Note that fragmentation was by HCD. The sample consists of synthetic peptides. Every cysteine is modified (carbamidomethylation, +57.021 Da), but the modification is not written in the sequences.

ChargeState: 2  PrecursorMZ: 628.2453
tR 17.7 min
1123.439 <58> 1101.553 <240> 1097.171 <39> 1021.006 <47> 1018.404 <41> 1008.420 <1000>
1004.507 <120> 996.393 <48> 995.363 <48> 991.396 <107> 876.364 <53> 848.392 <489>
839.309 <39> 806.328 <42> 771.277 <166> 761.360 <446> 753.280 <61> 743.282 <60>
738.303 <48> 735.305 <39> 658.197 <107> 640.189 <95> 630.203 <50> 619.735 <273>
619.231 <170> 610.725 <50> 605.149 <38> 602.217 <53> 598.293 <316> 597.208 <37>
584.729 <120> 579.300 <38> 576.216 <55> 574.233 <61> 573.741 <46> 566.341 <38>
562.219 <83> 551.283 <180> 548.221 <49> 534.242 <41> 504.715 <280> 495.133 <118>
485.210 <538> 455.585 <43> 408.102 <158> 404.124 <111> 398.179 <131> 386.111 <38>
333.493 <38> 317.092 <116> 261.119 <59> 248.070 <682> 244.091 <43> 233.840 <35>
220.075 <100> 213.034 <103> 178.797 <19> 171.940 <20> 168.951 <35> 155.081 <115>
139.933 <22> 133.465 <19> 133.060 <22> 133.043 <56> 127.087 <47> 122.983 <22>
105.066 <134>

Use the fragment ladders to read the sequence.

With a charge of 2+, the precursor at m/z 628.2453 amounts to 1254.476 Da as a neutral molecule.

y-ion ladder, read starting at the C-terminus, from H2O plus a proton (19.018):
y1 133.060: +114.042 = N
y2 261.119: +128.059 = Q
y3 398.179: +137.060 = H
y4 485.210: +87.031 = S
y5 598.293: +113.083 = L/I
y6 761.360: +163.067 = Y
y7 848.392: +87.032 = S
y8 1008.420: +160.028 = C(+57.02)
Step from the last y ion to MH+: 247.06 = a gap (could be C(+57.02) + S, in either order)

b series read N-terminus first; origin at a proton (1.007):
b2 248.070: +247.063 = a gap (could be C(+57.02) + S, in either order)
b3 408.102: +160.032 = C(+57.02)
b4 495.133: +87.031 = S
b5 658.197: +163.064 = Y
b6 771.277: +113.080 = L/I
b8 995.363: +224.086 = a gap (could be H + S, in either order)
b9 1123.439: +128.076 = Q
From: last b ion; to: whole peptide (MH+ - H2O); difference: 114.03 = N

So far the sequence reads {247.063}CSYLSHQN, with masses in place of the unread parts. L stands for leucine or isoleucine, which have the same mass.

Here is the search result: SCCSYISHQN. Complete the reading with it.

247.063 Da is SC(cam), whose residues add up to 247.063.
Peptide mass: 1254.476 Da (calculated).

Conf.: 99%
Fragment ions:
ion	m/z
imm. C(cam)	133.04
y1	133.06
a2	220.08
y2-NH3	244.09
b2	248.07
y2	261.12
y3	398.18
b3	408.10
y4	485.21
b4	495.13
y8^2	504.72
b9^2	562.22
y9-NH3^2	576.22
y9^2	584.73
y5	598.29
precursor-NH3^2	619.74
a5	630.20
b5-H2O	640.19
b5	658.20
a6	743.28
y6	761.36
b6	771.28
y7	848.39
y8-NH3	991.40
b8	995.36
y8	1008.42
b9	1123.44